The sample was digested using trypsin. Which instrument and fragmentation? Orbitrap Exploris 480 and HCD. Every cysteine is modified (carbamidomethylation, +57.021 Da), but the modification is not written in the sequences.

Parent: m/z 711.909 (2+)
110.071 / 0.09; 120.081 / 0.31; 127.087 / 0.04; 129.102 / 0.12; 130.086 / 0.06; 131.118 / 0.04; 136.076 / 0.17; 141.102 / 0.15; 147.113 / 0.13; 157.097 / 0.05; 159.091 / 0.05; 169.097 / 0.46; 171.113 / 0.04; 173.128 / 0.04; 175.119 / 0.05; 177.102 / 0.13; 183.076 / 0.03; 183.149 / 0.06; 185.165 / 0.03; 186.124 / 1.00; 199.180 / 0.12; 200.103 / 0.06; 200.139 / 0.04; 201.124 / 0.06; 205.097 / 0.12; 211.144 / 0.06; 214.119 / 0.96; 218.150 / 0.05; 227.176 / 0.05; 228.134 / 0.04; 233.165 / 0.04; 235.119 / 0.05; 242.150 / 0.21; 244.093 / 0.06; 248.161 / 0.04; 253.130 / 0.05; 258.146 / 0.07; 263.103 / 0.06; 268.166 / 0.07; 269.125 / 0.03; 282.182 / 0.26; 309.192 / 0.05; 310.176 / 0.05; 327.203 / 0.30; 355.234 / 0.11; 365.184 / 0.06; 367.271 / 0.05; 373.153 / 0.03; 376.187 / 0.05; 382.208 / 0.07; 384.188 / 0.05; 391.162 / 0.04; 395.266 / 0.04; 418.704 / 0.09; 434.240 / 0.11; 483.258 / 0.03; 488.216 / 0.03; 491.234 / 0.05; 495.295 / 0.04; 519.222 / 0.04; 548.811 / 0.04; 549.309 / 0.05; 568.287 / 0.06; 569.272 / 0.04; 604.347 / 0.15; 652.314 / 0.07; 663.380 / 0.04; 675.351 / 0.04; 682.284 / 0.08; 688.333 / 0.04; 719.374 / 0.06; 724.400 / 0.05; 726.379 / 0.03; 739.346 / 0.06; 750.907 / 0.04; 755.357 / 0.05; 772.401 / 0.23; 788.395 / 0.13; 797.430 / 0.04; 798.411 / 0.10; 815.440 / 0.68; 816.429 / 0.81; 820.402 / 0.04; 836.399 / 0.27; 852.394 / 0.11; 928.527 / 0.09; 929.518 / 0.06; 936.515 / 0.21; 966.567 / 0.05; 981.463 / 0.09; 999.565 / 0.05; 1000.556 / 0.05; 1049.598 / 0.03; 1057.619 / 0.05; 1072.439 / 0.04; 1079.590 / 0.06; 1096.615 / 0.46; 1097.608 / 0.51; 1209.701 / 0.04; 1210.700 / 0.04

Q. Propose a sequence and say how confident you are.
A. NVLPAIPNGLWTK (confidence 0.99)

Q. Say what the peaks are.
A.
129.102 → y1-H2O
130.086 → y1-NH3
147.113 → y1
159.091 → immonium W
186.124 → a2
214.119 → b2
248.161 → y2
269.125 → int. PNG
282.182 → int. LPA
309.192 → b3-H2O
310.176 → b3-NH3
327.203 → b3
382.208 → int. IPNG
395.266 → int. LPAI
434.240 → y3
495.295 → b5
548.811 → y10(2+)
549.309 → y10(2+) iso1
568.287 → int. PNGLW
604.347 → y5
797.430 → y7-H2O
798.411 → y7-NH3
815.440 → y7
928.527 → y8
999.565 → y9
1079.590 → y10-NH3
1096.615 → y10
1209.701 → y11
1210.700 → y11 iso1
Probably mixed in: AQTM[Oxidation]AYFDQLIPSGMVM[Oxidation]AK [z=3] - b2 200.103, y2 218.150, y3 365.184, b5 519.222, y6 652.314, b6 682.284, y7 739.346, y8 836.399, b9 1072.439